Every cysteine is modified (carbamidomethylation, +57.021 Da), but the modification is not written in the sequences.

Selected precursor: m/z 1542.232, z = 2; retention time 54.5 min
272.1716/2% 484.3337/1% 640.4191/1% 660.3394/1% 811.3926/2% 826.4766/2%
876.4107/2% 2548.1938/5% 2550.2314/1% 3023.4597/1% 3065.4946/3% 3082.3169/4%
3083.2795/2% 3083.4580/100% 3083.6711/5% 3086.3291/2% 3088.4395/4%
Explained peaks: y6 = 660.3394, y23 = 2548.1938, b8 = 876.4107, prec = 3083.4580
Peptide: ASTYLPNEPISNDEMESYLGLVNNTPSK
Reliability: 60%
Close rivals: -
Precursor neutral mass: 3082.449 Da

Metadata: Sample organism: Chryseobacterium nematophagum. Conditions of this sample: material: culture supernatant (secreted proteins); time: overnight culture; extract: TCA precipitation. Proteolysis was carried out with trypsin. Acquisition instrument: timsTOF HT.